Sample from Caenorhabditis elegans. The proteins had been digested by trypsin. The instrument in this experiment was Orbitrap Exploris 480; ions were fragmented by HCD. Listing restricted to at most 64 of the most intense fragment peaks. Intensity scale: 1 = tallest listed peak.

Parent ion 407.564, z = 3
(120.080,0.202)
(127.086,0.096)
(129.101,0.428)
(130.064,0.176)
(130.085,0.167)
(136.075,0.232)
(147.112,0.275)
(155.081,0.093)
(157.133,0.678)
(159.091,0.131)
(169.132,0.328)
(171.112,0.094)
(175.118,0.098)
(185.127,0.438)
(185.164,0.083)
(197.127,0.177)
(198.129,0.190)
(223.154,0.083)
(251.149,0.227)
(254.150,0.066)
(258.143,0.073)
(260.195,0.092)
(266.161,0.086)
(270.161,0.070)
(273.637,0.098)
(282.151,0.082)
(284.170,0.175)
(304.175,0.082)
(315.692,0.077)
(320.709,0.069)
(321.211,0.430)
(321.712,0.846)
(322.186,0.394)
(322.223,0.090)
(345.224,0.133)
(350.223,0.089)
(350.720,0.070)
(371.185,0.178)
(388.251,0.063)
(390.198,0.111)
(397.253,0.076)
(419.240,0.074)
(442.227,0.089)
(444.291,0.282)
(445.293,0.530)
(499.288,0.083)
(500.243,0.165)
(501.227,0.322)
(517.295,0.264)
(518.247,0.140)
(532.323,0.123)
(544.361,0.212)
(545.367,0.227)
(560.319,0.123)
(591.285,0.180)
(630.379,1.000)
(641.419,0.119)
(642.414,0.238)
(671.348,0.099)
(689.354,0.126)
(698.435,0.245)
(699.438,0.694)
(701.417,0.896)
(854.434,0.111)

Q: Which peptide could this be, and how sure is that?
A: HLAPLEYLHK
P(correct): 0.99

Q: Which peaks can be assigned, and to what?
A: {"y1-H2O": 129.101, "y1-NH3": 130.085, "imm(Y)": 136.075, "y1": 147.112, "a2": 223.154, "b2": 251.149, "y2-H2O": 266.161, "y2": 284.170, "b3-H2O": 304.175, "b3": 322.186, "y3": 397.253, "b4": 419.240, "b5": 532.323, "y4": 560.319, "y5-H2O": 671.348, "y5": 689.354}

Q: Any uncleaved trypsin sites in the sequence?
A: None.

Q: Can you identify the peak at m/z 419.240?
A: m/z 419.240 is identified as b4, representing the first 4 residues (HLAP), charge 1+.